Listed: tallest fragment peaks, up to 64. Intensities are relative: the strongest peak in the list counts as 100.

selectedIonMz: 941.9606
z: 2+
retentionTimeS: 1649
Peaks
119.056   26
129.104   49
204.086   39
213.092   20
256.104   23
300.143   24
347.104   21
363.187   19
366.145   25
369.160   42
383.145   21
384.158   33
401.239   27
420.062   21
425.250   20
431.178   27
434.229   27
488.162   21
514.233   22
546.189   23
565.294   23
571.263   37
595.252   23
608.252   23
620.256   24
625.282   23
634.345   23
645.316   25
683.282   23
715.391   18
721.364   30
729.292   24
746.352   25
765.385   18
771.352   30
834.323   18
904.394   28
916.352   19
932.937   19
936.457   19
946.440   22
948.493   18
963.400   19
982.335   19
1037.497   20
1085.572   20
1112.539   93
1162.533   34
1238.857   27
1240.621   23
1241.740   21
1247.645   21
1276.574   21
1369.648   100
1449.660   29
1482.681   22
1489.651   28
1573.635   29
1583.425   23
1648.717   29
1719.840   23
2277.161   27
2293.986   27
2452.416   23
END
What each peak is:
- y_3 +KSE, 363.187
- y_4 +A, 434.229
- y_6 +SL, 634.345
- y_7 +S, 721.364
- y_10 +YDL, 1112.539
- y_11 +Q, 1240.621
- y_12 +E, 1369.648
- b_7, 771.352
- b_10 +YDL, 1162.533
- b_13 +SSL, 1449.660
- b_6-H2O, 625.282
- precursor-H2O(2+), 932.937
- internal LSSL, 401.239
Sequence: DPSTLEQYDLSSLAKSE (strong, 90%)
Modified residues: none | Chemical formula: C80H127N19O33 | Error: +11.8 ppm | Bonds covered: 7 of 16 | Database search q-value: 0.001 | From protein: Cation-independent mannose-6-phosphate receptor (IGF2R, P11717) | Protein's organism: Homo sapiens | Measured neutral mass: 1881.907 Da

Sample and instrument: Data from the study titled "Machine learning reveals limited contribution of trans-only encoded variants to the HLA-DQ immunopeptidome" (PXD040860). The analysed material came from Homo sapiens. Sample conditions: run type: fraction series; strain: IHW09084; material: HLA-homozygous B lymphoblastoid cells; medium: RPMI with 15% fetal bovine serum and sodium pyruvate; extract: HLA-DQ-bound peptides (SPVL3 antibody affinity eluate); fraction: RP-HPLC fraction 22. The workflow contained no protease digestion step. Which instrument? TripleTOF 5600.